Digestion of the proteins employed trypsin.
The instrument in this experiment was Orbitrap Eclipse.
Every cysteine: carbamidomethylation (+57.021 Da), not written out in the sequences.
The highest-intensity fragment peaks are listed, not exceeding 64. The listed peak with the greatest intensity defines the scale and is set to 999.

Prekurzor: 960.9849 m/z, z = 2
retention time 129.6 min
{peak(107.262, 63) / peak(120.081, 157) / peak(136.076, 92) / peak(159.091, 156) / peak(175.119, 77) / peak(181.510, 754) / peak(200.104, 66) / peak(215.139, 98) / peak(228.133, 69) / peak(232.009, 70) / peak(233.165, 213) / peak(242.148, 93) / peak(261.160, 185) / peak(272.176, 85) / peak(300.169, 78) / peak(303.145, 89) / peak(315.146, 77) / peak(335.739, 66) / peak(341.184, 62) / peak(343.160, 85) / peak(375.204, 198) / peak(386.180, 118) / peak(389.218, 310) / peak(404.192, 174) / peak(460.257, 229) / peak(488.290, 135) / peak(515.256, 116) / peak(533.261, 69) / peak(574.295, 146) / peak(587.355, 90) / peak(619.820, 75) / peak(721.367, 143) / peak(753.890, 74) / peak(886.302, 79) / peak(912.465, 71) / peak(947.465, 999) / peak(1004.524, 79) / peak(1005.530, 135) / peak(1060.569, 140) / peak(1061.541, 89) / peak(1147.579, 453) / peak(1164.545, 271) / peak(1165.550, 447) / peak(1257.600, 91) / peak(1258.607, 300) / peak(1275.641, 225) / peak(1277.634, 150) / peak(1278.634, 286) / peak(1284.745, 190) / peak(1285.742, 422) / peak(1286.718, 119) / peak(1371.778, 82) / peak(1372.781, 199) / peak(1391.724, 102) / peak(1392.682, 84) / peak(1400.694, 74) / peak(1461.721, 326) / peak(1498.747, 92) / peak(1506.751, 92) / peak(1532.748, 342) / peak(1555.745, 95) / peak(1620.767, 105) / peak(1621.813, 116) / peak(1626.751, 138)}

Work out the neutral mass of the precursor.
The calculation (m/z − 1.00728) × 2 returns 1919.955 Da.

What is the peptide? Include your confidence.
FIQAWQSLPEFGITHF (confidence 0.99)

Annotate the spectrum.
947.47 is y8 | 1147.58 is y10 | 1532.75 is y13 | 1461.72 is y12 | 389.22 is b3 | 1258.61 is y11-NH3 | 460.26 is b4 | 1275.64 is y11 | 233.17 is a2 | 261.16 is b2 | 404.19 is y3 | 120.08 is immonium F | 159.09 is immonium W | 574.30 is y5 | 721.37 is y6 | 386.18 is y3-H2O | 215.14 is int(IT) | 242.15 is int(IQ) | 303.15 is y2 | 315.15 is int(WQ) | 200.10 is int(QA)

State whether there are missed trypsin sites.
No site was missed.